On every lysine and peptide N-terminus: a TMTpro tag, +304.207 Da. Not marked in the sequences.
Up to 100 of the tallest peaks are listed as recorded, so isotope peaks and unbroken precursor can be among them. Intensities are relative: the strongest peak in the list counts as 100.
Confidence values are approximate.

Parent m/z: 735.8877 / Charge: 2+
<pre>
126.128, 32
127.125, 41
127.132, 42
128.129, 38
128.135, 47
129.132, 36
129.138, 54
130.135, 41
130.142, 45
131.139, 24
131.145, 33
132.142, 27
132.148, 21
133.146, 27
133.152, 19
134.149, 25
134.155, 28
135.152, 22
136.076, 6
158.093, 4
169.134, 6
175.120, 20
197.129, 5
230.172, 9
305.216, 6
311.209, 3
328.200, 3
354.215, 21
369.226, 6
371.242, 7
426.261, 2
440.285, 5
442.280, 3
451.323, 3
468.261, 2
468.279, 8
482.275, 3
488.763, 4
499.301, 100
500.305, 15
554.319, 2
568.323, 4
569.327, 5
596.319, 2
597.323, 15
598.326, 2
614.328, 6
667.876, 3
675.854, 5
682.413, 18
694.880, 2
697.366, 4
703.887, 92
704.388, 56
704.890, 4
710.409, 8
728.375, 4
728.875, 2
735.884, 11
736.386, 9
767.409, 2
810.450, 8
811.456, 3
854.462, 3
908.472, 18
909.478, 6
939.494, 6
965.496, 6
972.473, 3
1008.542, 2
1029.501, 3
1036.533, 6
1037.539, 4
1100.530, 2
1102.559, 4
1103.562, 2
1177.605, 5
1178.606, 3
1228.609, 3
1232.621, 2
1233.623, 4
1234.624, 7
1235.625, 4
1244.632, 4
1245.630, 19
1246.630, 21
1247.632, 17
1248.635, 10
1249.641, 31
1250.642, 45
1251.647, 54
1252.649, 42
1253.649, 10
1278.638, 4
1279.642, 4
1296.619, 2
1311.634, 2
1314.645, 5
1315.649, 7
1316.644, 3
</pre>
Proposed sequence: YEIM[Oxidation]DGAPVR
Confidence: 99%
Runners-up: none found
Modifications: oxidation on M4 | Elemental formula: C58[13C]7H104N14[15N]2O20S | Explained intensity: 74% | Bond coverage: 8 of 9 | Organism: Mus musculus | Measured neutral mass: 1469.761 Da
Fragment annotation: 175.120 is y1+, 371.242 is y3+, 442.280 is y4+, 499.301 is y5+, 614.328 is y6+, 468.279 is b1+, 597.323 is b2+, 710.409 is b3+, 972.473 is b5+, 1029.501 is b6+, 1100.530 is b7+, 158.093 is y1-NH3+, 354.215 is y3-NH3+, 482.275 is y5-NH3+, 596.319 is y6-H2O+, 697.366 is y7-CH4SO+, 810.450 is y8-CH4SO+, 939.494 is y9-CH4SO+, 908.472 is b5-CH4SO+, 965.496 is b6-CH4SO+, 1036.533 is b7-CH4SO+, 1278.638 is b9-H2O+, 440.285 is a1+, 569.327 is a2+, 682.413 is a3+, 703.887 is precursor-CH4SO++, 735.884 is precursor++, 136.076 is imm. Y, 305.216 is tag ion, 126.128 is tag reporter, 127.125 is tag reporter, 127.132 is tag reporter, 128.129 is tag reporter, 128.135 is tag reporter, 129.132 is tag reporter, 129.138 is tag reporter, 130.135 is tag reporter, 130.142 is tag reporter, 131.139 is tag reporter, 131.145 is tag reporter, 132.142 is tag reporter, 132.148 is tag reporter, 133.146 is tag reporter, 133.152 is tag reporter, 134.149 is tag reporter, 134.155 is tag reporter, 135.152 is tag reporter, 500.305 is y5+ iso1, 598.326 is b2+ iso1, 704.388 is precursor-CH4SO++ iso1, 704.890 is precursor-CH4SO++ iso2, 736.386 is precursor++ iso1, 811.456 is y8-CH4SO+ iso1, 909.478 is b5-CH4SO+ iso1, 1037.539 is b7-CH4SO+ iso1, 1279.642 is b9-H2O+ iso1

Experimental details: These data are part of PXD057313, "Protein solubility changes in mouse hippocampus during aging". The biological source of the sample is Mus musculus. Conditions of this sample: run type: fraction series; material: hippocampus; fraction: 27. The enzyme used for digestion was trypsin. Recorded with HCD fragmentation (instrument: Orbitrap Exploris 480).